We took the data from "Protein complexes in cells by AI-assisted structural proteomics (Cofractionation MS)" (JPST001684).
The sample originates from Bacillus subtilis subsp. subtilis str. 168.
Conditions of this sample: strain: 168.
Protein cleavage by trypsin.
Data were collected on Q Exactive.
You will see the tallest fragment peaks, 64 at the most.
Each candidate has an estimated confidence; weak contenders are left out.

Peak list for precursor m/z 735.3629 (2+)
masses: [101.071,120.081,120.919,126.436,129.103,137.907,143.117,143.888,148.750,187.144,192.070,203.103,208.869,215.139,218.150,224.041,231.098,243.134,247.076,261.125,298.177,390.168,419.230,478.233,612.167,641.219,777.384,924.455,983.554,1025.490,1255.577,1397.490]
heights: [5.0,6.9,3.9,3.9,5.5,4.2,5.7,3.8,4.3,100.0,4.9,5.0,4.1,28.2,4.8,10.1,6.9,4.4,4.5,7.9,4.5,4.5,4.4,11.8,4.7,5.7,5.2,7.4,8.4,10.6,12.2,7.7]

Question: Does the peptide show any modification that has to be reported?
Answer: None.

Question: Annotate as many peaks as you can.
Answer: 218.150 = y2, 478.233 = y4, 777.384 = y7, 924.455 = y8, 1025.490 = y9, 1255.577 = y11, 215.139 = b2, 129.103 = y1-H2O, 298.177 = b3-H2O, 187.144 = a2, 203.103 = int(TE-CO), 231.098 = int(TE), 243.134 = int(IE), 120.081 = immonium F

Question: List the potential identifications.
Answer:
1. TLTETFDAIEMAK (0.99)

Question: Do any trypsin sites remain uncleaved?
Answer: No missed cleavages.

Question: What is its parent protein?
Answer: Enolase (eno, P37869), residues 345 to 357.